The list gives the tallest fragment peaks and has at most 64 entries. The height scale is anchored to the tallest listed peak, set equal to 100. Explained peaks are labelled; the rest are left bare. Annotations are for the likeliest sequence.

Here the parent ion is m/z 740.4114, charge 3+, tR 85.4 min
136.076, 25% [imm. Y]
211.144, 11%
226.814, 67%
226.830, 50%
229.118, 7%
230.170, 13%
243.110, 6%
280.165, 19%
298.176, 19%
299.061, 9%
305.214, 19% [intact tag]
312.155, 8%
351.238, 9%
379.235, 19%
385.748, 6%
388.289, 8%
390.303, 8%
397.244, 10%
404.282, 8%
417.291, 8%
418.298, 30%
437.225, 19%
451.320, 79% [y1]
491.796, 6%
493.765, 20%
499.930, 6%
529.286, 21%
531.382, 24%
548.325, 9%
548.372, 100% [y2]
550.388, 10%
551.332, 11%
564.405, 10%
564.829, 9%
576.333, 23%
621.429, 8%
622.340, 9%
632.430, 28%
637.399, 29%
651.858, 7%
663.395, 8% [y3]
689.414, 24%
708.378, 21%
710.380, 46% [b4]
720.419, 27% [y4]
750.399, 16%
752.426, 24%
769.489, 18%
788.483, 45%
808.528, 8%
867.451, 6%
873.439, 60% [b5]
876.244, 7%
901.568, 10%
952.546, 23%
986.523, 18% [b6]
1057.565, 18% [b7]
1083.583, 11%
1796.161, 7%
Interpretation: [TMTpro]-NGSFYIALDTLGDPK[TMTpro] (prob. 0.99)
Modifications: a TMTpro tag on the N-terminus and a TMTpro tag on K15
Calculated mass: 2218.2131 Da
Error: -0.3 ppm
Share of listed intensity explained: 34%
Protein's organism: Bdellovibrio bacteriovorus

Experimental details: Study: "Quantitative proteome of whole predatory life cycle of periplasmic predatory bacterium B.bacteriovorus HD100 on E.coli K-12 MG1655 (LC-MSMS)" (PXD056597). Taxon: Bdellovibrio bacteriovorus HD100. Sample conditions: strain: HD100 and K-12 MG1655; material: cell pellet; genotype: wild type; medium: Ca/HEPES buffer. Enzymatic digestion was performed using trypsin. Instrument: Orbitrap Fusion Lumos.